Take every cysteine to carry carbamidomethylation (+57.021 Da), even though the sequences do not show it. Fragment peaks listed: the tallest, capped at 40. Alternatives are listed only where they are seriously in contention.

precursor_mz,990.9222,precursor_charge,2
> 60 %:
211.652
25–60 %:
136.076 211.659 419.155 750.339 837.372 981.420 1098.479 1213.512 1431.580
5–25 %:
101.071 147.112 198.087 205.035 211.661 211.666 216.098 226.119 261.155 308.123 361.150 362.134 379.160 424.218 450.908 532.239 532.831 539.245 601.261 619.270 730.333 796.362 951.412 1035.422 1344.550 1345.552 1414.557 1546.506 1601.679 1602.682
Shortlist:
1. QSYGLSMDFNSPNDYNK via the M+1 peak, 90%
Calculated monoisotopic mass: 1978.8367 Da | Source protein: AT-rich interactive domain-containing protein 2 (ARID2, Q68CP9) | Protein's organism: Homo sapiens | Order not fixed by the main ion series: Q1-S2, G4-L5, P12-N13
What each peak is: 101.071 = a1, 136.076 = Y immonium, 147.112 = y1, 198.087 = b2-H2O, 216.098 = b2, 261.155 = y2, 308.123 = SYG internal, 361.150 = b3-H2O, 362.134 = b3-NH3, 379.160 = b3, 419.155 = b4-NH3, 424.218 = y3, 532.239 = b5-NH3, 539.245 = y4, 619.270 = b6-NH3, 750.339 = y6, 837.372 = y7, 951.412 = y8, 981.420 = p-H2O++, 1098.479 = y9, 1213.512 = y10, 1344.550 = y11, 1345.552 = y11 M+1, 1414.557 = y12-NH3, 1431.580 = y12, 1601.679 = y14, 1602.682 = y14 M+1

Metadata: The analysed material came from Homo sapiens. Sample conditions: strain: U2OS; material: cells; extract: SUMO-modified peptides enriched; method: Q Exactive HF, unfractionated; fraction: unfractionated. Protein cleavage by trypsin. Note that fragmentation was by HCD.